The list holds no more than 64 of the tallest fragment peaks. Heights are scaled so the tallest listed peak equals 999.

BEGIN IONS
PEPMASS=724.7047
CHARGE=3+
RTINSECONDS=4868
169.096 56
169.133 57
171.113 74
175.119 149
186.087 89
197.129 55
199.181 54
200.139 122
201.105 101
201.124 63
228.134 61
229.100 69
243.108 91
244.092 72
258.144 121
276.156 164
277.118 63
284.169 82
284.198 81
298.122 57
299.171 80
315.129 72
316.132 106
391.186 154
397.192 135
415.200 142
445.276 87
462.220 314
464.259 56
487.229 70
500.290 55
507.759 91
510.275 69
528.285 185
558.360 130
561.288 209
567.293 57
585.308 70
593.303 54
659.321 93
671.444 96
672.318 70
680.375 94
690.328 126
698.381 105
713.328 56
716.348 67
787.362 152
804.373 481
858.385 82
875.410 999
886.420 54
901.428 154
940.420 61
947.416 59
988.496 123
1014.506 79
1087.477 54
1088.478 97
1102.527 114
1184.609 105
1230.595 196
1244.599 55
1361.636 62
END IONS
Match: LGIPMSVLMGANIANEVADEK, 99%
Modifications: none
Chemical formula: C93H158N24O31S2
Calculated monoisotopic mass: 2171.0966 Da
Intensity explained: 66%
Bonds covered: 13 of 20
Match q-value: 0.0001
From protein: Glycerol-3-phosphate dehydrogenase [NAD(+)], cytoplasmic (GPD1, Q5EA88)
Measured neutral mass: 2171.092 Da
Order not shown by the fragments: L1-G2, P4-L8, G10-A11, E20-K21
Labelled peaks: y8 at 875.410, y7 at 804.373, y4 at 462.220, y5 at 561.288, y12 at 1230.595, internal-PMSVL at 528.285, y2 at 276.156, y3 at 391.186, internal-PMSV at 415.200, y6 at 690.328, y9 at 988.496, internal-NI-CO at 200.139, y2-H2O at 258.144, y10 at 1102.527, internal-PMS at 316.132, b12 at 1184.609, internal-PM-CO at 201.105, b7-H2O at 680.375, internal-PMSVLM at 659.321, internal-GAN at 243.108, internal-AN at 186.087, y8-NH3 at 858.385, b3 at 284.198, internal-ANI at 299.171, b2 at 171.113, internal-NE at 244.092, internal-ANE at 315.129, y6-H2O at 672.318, internal-PM at 229.100, y13 at 1361.636, internal-NI at 228.134, internal-PMS-H2O at 298.122

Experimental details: Sample origin: Bos taurus. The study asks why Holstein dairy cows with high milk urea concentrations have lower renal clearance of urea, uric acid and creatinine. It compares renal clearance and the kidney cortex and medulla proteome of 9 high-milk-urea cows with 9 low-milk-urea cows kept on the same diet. Conditions of this sample: strain: German Holstein; material: kidney cortex and medulla; medium: total mixed ration, 15% crude protein. The proteins had been digested by trypsin. Which instrument? Q Exactive HF.